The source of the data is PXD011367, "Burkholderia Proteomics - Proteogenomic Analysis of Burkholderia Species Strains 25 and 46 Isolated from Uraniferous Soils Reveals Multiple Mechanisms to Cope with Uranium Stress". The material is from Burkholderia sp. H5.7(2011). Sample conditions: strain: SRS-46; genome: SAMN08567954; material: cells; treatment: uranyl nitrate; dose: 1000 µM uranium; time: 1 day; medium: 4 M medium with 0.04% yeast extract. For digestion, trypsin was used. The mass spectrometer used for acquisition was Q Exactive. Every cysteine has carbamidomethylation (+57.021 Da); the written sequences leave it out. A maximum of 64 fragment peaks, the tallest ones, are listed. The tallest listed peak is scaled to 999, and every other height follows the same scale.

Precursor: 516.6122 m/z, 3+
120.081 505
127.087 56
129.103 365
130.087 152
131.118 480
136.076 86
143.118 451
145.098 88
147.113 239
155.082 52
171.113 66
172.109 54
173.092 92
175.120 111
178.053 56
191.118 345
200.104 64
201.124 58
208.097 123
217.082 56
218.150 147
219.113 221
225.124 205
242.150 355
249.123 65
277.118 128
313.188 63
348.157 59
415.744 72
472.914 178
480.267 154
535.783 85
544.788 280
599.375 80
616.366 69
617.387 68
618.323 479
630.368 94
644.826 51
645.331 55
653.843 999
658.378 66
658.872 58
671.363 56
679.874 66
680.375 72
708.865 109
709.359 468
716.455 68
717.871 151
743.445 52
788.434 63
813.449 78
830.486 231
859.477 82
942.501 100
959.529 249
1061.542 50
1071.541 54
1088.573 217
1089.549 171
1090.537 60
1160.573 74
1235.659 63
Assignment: LQAFEESLRQQAK (99%)
Modified residues: none | Calculated mass: 1546.8104 Da | Error: +2.8 ppm | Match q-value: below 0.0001 | Measured neutral mass: 1546.815 Da | Residues whose order the peaks leave open: S7-L8, R9-Q11
Annotation: {"y1+": 147.113, "y2+": 218.150, "y5+": 630.368, "y7+": 830.486, "y7++": 415.744, "y8+": 959.529, "y8++": 480.267, "y9+": 1088.573, "y9++": 544.788, "y10++": 618.323, "y11++": 653.843, "y12++": 717.871, "b2+": 242.150, "b3+": 313.188, "y1-H2O+": 129.103, "y1-NH3+": 130.087, "y2-NH3+": 201.124, "y8-NH3+": 942.501, "y9-NH3+": 1071.541, "y9-H2O++": 535.783, "y11-NH3++": 645.331, "y12-H2O++": 708.865, "y12-NH3++": 709.359, "b2-NH3+": 225.124, "internal QA-CO": 172.109, "internal AF-CO": 191.118, "internal QA": 200.104, "internal ES": 217.082, "internal AF": 219.113, "internal FE-CO": 249.123, "internal FE": 277.118, "internal AFE": 348.157, "immonium F": 120.081}